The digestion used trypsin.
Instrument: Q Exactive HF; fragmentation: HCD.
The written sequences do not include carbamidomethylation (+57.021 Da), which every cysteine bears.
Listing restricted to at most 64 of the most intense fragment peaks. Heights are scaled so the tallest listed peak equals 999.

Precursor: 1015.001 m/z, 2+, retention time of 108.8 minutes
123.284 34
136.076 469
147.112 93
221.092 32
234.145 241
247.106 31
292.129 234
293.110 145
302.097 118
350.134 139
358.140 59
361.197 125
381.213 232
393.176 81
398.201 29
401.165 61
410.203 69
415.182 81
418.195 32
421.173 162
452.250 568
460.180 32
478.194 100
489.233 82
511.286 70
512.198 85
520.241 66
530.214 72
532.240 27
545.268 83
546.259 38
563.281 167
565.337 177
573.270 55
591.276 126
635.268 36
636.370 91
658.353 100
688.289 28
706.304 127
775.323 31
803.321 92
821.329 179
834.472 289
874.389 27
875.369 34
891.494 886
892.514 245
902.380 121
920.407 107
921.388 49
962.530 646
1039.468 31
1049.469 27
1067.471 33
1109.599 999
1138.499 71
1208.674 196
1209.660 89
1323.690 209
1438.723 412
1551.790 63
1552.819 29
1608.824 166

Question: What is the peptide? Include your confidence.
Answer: {"AGYEGLDDVFAGPTAIAFSK": 0.99}

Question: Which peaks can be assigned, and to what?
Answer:
imm. Y	136.076
y1	147.112
internal GY	221.092
y2	234.145
b3	292.129
internal YE	293.110
internal GYE	350.134
y3	381.213
a4	393.176
internal GLDD	401.165
internal EGLD	415.182
b4	421.173
y4	452.250
b5-H2O	460.180
b5	478.194
a6	563.281
y5	565.337
b6-H2O	573.270
b6	591.276
y6	636.370
b7-H2O	688.289
b7	706.304
b8-H2O	803.321
b8	821.329
y8	834.472
y9	891.494
b9-H2O	902.380
b9	920.407
y10	962.530
a10	1039.468
b10-H2O	1049.469
b10	1067.471
y11	1109.599
b11	1138.499
y12	1208.674
y13	1323.690
y14	1438.723
y15	1551.790
y16	1608.824

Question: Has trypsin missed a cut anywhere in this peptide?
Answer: Missed sites: 0.